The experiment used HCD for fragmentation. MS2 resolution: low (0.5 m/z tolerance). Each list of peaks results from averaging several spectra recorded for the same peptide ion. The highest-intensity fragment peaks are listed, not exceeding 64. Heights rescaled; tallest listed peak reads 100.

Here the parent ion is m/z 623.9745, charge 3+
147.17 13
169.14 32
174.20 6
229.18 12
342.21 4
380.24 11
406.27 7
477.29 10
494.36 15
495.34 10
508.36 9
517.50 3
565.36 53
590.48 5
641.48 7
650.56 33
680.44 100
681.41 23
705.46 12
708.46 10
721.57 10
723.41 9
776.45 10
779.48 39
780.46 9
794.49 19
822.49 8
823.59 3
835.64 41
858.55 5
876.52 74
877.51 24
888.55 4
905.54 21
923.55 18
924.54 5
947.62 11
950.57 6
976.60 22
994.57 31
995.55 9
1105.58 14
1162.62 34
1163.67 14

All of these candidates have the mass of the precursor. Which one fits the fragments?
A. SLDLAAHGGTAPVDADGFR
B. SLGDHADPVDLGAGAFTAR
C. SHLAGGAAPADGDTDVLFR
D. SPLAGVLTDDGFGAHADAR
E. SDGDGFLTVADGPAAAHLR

Best fit: A
For the b and y ions, the match counts are 15 for A, 5 for B, 2 for C, 1 for D and 0 for E.

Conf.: 99%
Ion assignments: 680.44 y6, 876.52 y8, 565.36 y5, 835.64 y17++, 779.48 y7, 1162.62 y12, 650.56 y13++, 994.57 b11, 877.51 y8 iso1, 681.41 y6 iso1, 976.60 b11-H2O, 905.54 b10-H2O, 923.55 b10, 494.36 y4, 1163.67 y12 iso1, 1105.58 y11, 947.62 y9, 708.46 b7, 477.29 y4-NH3, 721.57 y15++, 780.46 y7 iso1, 995.55 b11 iso1, 822.49 b9, 641.48 y13-H2O++, 858.55 y8-H2O, 924.54 b10 iso1, 823.59 b9 iso1